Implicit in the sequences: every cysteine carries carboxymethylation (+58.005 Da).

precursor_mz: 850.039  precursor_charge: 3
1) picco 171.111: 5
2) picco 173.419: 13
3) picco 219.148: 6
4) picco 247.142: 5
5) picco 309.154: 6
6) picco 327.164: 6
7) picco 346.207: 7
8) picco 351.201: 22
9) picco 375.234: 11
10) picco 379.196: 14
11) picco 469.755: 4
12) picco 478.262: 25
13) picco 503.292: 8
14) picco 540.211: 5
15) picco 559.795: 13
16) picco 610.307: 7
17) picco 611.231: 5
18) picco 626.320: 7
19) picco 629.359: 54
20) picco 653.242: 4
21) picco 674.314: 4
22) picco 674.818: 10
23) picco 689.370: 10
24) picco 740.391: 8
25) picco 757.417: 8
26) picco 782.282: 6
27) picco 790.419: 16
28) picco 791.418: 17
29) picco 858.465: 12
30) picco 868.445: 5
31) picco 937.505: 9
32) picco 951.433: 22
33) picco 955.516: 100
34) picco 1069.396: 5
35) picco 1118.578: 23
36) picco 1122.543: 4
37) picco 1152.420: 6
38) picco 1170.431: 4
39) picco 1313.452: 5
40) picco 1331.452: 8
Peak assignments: y3 +AQK = 346.207, y6 +PSV = 629.359, y7 +Q = 757.417, y8 +T = 858.465, y9 +P = 955.516, y9 2+ = 478.262, y10 +Y = 1118.578, y10 2+ = 559.795, b2 +VF = 247.142, b5 +CNM = 653.242, b6 +E = 782.282, b9 +TGE = 1069.396, b10 +T = 1170.431, b11 +C = 1331.452, y7-NH3 = 740.391, y9-H2O = 937.505, b10-H2O = 1152.420, b11-H2O = 1313.452, a2 = 219.148, internal VA = 171.111, internal PTQ-H2O = 309.154, internal PTQ = 327.164
Top hit: VFCNMETGETCVYPTQPSVAQK (confident)
Mods: only the fixed ones
Molecular formula: C108H166N26O39S3
Matched intensity: 64%
Bond coverage: 12 of 21
Species: Homo sapiens
Order taken from the database: V1-F2, C3-M5, T7-E9, P17-V19, A20-K22

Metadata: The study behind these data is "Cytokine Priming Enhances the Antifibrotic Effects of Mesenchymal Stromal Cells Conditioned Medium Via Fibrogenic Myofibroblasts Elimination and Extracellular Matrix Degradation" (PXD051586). This one is from Homo sapiens. The sample: strain: adipose-derived mesenchymal stromal cells; material: conditioned medium; treatment: none (resting); extract: proteins retained on 3 kDa filter. The sample was digested using trypsin. Analysis was carried out on Orbitrap Fusion.